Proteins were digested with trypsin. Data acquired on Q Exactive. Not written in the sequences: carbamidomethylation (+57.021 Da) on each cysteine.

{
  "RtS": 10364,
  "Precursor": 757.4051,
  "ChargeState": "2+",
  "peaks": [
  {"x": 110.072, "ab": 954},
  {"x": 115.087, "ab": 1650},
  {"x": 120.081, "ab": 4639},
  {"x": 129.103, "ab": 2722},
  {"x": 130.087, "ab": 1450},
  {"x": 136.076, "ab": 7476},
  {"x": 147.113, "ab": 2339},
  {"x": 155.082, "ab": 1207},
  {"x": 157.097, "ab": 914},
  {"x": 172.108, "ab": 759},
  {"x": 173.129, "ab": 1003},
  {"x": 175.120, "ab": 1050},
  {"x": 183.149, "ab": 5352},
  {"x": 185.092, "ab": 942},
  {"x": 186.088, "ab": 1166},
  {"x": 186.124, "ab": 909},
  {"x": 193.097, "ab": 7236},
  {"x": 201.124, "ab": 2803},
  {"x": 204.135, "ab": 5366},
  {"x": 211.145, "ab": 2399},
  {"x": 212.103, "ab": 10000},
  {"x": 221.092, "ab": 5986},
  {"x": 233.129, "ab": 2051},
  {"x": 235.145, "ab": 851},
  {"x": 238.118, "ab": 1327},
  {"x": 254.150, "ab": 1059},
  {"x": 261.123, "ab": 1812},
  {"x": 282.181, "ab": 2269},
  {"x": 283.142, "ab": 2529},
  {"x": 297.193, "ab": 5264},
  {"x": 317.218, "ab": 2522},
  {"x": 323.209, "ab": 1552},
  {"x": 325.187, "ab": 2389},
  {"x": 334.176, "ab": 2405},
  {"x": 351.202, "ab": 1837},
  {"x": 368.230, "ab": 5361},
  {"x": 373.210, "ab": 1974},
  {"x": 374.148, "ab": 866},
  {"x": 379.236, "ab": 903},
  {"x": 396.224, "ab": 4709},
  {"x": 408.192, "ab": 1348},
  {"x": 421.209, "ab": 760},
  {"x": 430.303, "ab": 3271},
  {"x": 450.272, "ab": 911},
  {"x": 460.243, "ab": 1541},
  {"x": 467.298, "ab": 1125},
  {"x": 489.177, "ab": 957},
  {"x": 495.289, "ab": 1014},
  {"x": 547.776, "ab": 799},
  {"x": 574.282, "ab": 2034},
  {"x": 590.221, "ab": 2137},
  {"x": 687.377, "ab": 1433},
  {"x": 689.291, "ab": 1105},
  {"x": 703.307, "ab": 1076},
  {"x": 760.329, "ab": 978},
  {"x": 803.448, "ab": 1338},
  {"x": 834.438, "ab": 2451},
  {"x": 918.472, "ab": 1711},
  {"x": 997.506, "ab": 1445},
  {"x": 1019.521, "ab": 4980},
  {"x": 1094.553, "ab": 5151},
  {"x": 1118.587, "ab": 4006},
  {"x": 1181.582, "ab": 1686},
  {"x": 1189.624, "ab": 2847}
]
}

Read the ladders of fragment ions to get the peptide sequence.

The precursor, m/z 757.4051 with charge state 2+, has neutral mass 1512.796 Da.

The y-ion series, read from the C-terminus, with a start of 19.018 (water plus a proton):
y1 147.113: +128.095 = K
y2 204.135: +57.022 = G
y3 317.218: +113.083 = L/I
y4 430.303: +113.085 = L/I
y? 803.448: +373.145 = an open gap
y? 918.472: +115.024 = D
y? 1019.521: +101.049 = T
y? 1118.587: +99.066 = V
y? 1189.624: +71.037 = A
Last y ion to whole peptide (MH+): 324.18 = an open gap

b series, N-terminal residue first, counted from a proton (1.007):
b? 212.103: +211.096 = a gap consistent with N + P
b? 325.187: +113.084 = L/I
b? 396.224: +71.037 = A
b? 495.289: +99.065 = V

These singly charged ions give only part of the sequence: {211.096}LAVTD{373.145}LLGK. L stands for leucine or isoleucine, which have the same mass.

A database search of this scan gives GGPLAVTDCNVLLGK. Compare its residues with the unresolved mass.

211.096: GGP, 211.096 by calculation
373.145: C[Carbamidomethyl]NV, 373.142 by calculation
The peptide's calculated mass is 1512.797 Da.

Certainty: very high, 99%
Fragment assignments: 212.103 [b3], 204.135 [y2], 368.230 [a5], 297.193 [a4], 1019.521 [y9], 396.224 [b5], 1118.587 [y10], 430.303 [y4], 1189.624 [y11], 129.103 [y1-H2O], 317.218 [y3], 325.187 [b4], 147.113 [y1], 282.181 [internal PLA], 918.472 [y8], 130.087 [y1-NH3], 803.448 [y7], 467.298 [a6], 495.289 [b6], 489.177 [internal DCNV], 186.124 [y2-H2O], 374.148 [internal CNV]
Looks chimeric with: GYLSPYFINSPEK [z=2] - 221.092 [b2], 334.176 [b3], 373.210 [y3], 421.209 [b4], 460.243 [y4], 574.282 [y5], 834.438 [y7], 997.506 [y8], 1094.553 [y9], 1181.582 [y10]